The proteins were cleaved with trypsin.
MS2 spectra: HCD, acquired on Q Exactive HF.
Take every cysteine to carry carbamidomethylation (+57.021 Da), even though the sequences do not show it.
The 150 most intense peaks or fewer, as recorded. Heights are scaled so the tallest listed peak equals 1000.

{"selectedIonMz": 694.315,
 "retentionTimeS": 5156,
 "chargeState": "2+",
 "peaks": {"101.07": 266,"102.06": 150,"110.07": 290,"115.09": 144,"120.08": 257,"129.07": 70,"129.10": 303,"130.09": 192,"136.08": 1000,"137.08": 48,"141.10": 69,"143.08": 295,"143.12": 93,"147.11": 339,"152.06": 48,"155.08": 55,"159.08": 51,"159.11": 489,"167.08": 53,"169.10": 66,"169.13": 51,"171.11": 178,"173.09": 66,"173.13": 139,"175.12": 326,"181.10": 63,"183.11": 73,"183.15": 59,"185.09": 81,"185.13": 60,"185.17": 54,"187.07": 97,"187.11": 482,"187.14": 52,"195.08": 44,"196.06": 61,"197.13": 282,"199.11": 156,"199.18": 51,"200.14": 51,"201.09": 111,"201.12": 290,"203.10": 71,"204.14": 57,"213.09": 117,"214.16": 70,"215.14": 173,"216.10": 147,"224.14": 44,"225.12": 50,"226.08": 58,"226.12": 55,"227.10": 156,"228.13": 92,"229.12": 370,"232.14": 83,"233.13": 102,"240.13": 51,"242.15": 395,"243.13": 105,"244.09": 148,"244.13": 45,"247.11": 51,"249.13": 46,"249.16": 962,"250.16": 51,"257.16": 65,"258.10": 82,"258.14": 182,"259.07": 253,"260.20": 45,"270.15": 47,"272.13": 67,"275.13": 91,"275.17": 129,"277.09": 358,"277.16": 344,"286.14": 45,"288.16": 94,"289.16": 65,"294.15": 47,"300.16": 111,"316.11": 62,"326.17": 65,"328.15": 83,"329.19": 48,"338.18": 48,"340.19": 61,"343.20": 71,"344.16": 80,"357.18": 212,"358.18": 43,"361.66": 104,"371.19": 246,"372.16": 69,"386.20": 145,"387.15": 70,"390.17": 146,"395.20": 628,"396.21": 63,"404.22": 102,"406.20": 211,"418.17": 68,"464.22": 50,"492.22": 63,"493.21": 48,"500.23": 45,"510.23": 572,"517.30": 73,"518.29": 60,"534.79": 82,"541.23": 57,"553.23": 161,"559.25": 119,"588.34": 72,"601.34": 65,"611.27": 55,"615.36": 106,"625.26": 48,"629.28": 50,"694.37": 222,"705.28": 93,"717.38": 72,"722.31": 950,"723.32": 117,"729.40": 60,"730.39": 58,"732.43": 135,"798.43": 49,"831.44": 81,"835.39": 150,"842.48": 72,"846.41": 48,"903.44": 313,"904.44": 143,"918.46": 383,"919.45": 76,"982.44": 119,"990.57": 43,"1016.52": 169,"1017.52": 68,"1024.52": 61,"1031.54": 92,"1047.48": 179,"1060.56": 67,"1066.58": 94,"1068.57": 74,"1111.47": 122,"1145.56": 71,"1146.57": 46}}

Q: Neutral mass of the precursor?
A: 1386.615 Da, the result of (m/z minus 1.00728) times 2.

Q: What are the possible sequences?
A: YIEM(ox)IPDN(deam)GRY
Reliability: confident, 99%
Other contenders: none

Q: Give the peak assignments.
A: 136.08 [Imm-Y] | 249.16 [a2] | 722.31 [y6] | 395.20 [y3] | 510.23 [y4] | 277.16 [b2] | 406.20 [b3] | 1047.48 [y9-CH4SO] | 553.23 [b4] | 102.06 [Imm-E] | 835.39 [y7] | 390.17 [int(IEM(ox))] | 1111.47 [y9] | 982.44 [y8] | 723.32 [y6 13C] | 361.66 [y6++] | 705.28 [y6-NH3] | 372.16 [int(IEM(ox)-H2O)] | 326.17 [int(IPD)] | 492.22 [y4-H2O] | 396.21 [y3 13C] | 541.23 [int(PDN(deam)GR)] | 250.16 [a2 13C] | 137.08 [Imm-Y 13C] | 625.26 [y5] | 338.18 [y2] | 493.21 [y4-NH3] | 358.18 [int(M(ox)IP)]

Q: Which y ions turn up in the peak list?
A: y2, y3, y4, y5, y6, y7, y8 and y9.

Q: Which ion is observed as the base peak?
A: mz=136.08; ion=Imm-Y; description=the immonium ion of tyrosine

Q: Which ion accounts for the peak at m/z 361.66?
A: m/z 361.66 corresponds to y6++, i.e. the last 6 residues (PDNGRY), charge 2+.

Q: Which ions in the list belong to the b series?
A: b2, b3 and b4.